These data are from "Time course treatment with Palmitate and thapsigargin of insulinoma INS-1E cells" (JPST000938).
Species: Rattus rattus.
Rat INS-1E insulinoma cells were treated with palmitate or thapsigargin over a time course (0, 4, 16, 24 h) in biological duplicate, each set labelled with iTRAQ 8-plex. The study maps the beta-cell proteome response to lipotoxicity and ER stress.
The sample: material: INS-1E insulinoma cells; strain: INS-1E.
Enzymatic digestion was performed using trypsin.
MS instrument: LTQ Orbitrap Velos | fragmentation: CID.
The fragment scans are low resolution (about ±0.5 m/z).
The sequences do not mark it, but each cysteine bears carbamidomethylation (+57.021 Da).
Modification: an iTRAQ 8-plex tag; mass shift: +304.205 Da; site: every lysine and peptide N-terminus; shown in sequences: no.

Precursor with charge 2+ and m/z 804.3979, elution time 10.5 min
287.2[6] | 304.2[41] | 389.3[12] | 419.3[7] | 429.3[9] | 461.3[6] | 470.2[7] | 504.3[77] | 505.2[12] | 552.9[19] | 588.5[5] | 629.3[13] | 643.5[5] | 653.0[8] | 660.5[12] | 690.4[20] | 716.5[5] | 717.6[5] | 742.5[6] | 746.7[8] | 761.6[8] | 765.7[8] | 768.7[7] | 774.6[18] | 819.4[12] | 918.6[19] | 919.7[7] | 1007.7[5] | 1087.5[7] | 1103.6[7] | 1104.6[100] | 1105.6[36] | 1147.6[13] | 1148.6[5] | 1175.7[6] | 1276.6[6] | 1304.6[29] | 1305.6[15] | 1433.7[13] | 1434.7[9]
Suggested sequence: RAQEEADAEER (confidence 0.99)
Theoretical neutral mass: 1606.7854 Da
Mass error: -2.6 ppm
Intensity explained: 82%
Bond coverage: 8 of 10
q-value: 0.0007
Residues the ladder does not order: A2-Q3, A6-D7
Peak assignments:
287.2[6] "y2-NH3" | 304.2[41] "y2" | 389.3[12] "unknown" | 419.3[7] "unknown" | 429.3[9] "unknown" | 461.3[6] "b1" | 470.2[7] "unknown" | 504.3[77] "y4" | 505.2[12] "y4 M+1" | 552.9[19] "b7 2+" | 588.5[5] "b8 2+" | 629.3[13] "unknown" | 643.5[5] "b3-NH3" | 653.0[8] "b9 2+" | 660.5[12] "b3" | 690.4[20] "y6" | 716.5[5] "unknown" | 717.6[5] "b10 2+" | 742.5[6] "unknown" | 746.7[8] "unknown" | 761.6[8] "a4" | 765.7[8] "unknown" | 768.7[7] "unknown" | 774.6[18] "unknown" | 819.4[12] "y7" | 918.6[19] "b5" | 919.7[7] "b5 M+1" | 1007.7[5] "unknown" | 1087.5[7] "b7-NH3" | 1103.6[7] "unknown" | 1104.6[100] "b7" | 1105.6[36] "b7 M+1" | 1147.6[13] "y10" | 1148.6[5] "y10 M+1" | 1175.7[6] "b8" | 1276.6[6] "a9" | 1304.6[29] "b9" | 1305.6[15] "b9 M+1" | 1433.7[13] "b10" | 1434.7[9] "b10 M+1"